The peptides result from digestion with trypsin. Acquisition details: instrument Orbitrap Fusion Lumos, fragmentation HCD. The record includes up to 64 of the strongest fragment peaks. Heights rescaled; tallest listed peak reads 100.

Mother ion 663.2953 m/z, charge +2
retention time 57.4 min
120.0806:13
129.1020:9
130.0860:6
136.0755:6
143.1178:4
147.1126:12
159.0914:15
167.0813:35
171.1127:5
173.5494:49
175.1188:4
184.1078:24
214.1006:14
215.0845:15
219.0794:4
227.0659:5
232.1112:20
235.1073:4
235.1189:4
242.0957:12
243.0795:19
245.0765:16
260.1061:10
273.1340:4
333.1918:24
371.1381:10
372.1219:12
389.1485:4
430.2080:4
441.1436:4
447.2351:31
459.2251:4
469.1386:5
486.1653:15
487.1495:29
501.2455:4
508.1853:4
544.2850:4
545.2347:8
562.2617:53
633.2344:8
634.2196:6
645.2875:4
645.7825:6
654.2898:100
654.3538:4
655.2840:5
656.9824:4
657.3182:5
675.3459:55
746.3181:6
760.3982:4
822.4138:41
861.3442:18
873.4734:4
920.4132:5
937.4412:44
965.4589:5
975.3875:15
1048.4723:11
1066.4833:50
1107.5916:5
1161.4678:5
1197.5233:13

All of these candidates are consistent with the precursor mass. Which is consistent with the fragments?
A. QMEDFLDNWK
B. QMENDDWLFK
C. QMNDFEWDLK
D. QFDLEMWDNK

Best fit: A
Totals of matched b and y ions: 11 for A, 6 for B, 4 for C and 3 for D.

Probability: 99%
Ions assigned:
  120.0806 F immonium
  129.1020 y1-H2O
  130.0860 y1-NH3
  147.1126 y1
  159.0914 W immonium
  227.0659 int ED-H2O
  232.1112 a2
  242.0957 b2-H2O
  243.0795 b2-NH3
  245.0765 int ED
  260.1061 b2
  333.1918 y2
  371.1381 b3-H2O
  372.1219 b3-NH3
  389.1485 b3
  430.2080 y3-NH3
  447.2351 y3
  486.1653 b4-H2O
  487.1495 b4-NH3
  545.2347 y4-NH3
  562.2617 y4
  633.2344 b5-H2O
  634.2196 b5-NH3
  654.2898 p-H2O++
  675.3459 y5
  746.3181 b6-H2O
  822.4138 y6
  861.3442 b7-H2O
  920.4132 y7-NH3
  937.4412 y7
  975.3875 b8-H2O
  1048.4723 y8-H2O
  1066.4833 y8
  1161.4678 b9-H2O
  1197.5233 y9